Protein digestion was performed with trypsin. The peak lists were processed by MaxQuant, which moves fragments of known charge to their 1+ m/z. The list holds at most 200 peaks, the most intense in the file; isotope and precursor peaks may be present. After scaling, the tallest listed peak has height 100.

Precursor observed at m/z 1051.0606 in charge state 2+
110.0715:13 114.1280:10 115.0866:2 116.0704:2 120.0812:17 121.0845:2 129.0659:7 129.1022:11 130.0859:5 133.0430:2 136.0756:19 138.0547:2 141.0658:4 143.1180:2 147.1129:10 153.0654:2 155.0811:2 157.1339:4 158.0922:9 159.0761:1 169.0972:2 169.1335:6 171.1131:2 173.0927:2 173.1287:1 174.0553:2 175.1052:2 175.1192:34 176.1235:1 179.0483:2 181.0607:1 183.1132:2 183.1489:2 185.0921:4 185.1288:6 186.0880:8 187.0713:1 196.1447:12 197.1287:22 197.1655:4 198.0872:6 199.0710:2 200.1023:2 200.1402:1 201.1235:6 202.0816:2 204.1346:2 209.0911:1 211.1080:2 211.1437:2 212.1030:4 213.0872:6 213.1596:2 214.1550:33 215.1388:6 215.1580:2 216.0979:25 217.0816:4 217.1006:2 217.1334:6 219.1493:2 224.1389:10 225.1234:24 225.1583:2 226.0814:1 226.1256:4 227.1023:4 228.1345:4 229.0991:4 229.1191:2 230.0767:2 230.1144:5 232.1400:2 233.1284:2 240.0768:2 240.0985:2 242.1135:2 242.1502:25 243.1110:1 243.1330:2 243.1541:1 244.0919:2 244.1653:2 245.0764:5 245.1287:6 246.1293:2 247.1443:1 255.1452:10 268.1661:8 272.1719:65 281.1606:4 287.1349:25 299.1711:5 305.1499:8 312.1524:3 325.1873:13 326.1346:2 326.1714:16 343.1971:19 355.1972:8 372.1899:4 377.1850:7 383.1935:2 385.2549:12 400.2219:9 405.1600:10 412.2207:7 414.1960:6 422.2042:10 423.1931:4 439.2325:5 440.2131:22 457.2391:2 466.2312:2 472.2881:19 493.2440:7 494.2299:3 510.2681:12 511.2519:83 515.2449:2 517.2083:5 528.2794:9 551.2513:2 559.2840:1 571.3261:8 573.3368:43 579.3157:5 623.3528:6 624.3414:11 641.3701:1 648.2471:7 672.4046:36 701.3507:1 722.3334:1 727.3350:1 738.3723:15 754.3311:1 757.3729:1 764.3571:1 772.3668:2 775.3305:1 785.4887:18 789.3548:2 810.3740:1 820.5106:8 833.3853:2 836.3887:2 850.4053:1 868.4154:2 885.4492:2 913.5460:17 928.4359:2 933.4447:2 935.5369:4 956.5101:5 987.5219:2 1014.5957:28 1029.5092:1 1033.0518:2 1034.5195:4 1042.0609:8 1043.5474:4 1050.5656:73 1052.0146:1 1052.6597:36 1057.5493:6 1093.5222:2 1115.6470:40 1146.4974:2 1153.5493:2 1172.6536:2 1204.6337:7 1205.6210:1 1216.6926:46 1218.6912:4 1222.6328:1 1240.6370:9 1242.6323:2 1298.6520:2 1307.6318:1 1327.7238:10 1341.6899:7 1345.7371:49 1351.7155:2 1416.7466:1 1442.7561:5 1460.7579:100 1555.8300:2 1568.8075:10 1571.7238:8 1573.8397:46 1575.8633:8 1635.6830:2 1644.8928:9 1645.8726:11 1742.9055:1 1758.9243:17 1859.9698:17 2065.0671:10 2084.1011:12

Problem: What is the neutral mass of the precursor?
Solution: Evaluating 2 × (m/z − 1.00728) gives 2100.107 Da.

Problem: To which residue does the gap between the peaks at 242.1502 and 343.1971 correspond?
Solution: Delta = 101.0469; match: threonine (T) (residue mass 101.0477).

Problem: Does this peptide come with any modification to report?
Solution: Negative.

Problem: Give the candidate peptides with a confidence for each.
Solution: QLTNALDETTTQIVTSIPR (almost certain, 99%)

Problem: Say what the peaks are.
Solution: y1 175.1192; y2 272.1719; y3 385.2549; y4 472.2881; y5 573.3368; y6 672.4046; y7 785.4887; y8 913.5460; y9 1014.5957; y10 1115.6470; y11 1216.6926; y12 1345.7371; y13 1460.7579; y14 1573.8397; y15 1644.8928; y16 1758.9243; y17 1859.9698; b2 242.1502; b3 343.1971; b4 457.2391; b5 528.2794; y1-NH3 158.0922; y2-NH3 255.1452; y12-H2O 1327.7238; y13-H2O 1442.7561; y14-H2O 1555.8300; b2-H2O 224.1389; b2-NH3 225.1234; b3-H2O 325.1873; b3-NH3 326.1714; b4-H2O 439.2325; b4-NH3 440.2131; b5-H2O 510.2681; b5-NH3 511.2519; b6-H2O 623.3528; b6-NH3 624.3414; b7-H2O 738.3723; a2 214.1550; precursor-H2O++ 1042.0609; int(AL-CO) 157.1339; int(VT-CO) 173.1287; int(VT-H2O) 183.1132; int(IP-CO) 183.1489; int(AL) 185.1288; int(NA) 186.0880; int(LT-H2O) 197.1287; int(TN-H2O) 198.0872; int(VT) 201.1235; int(IP) 211.1437; int(TQ-H2O) 212.1030; int(IV) 213.1596; int(LT) 215.1388; int(TN) 216.0979; int(DE-CO) 217.0816; int(LD) 229.1191; int(TQ) 230.1144; int(DE) 245.0764; int(TNA) 287.1349; int(NAL) 299.1711; int(LTNA) 400.2219; int(NALD) 414.1960; y1 iso1 176.1235; a2 iso1 215.1580; int(TN) iso1 217.1006; b2-NH3 iso1 226.1256; b2 iso1 243.1541; y15 iso1 1645.8726

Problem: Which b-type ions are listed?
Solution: b2, b3, b4 and b5.

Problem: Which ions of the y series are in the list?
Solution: y1, y2, y3, y4, y5, y6, y7, y8, y9, y10, y11, y12, y13, y14, y15, y16 and y17.

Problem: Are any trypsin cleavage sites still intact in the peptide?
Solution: No site was missed.

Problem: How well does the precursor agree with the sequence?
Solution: The error is +0.2 ppm, given a calculated m/z of 1051.0604.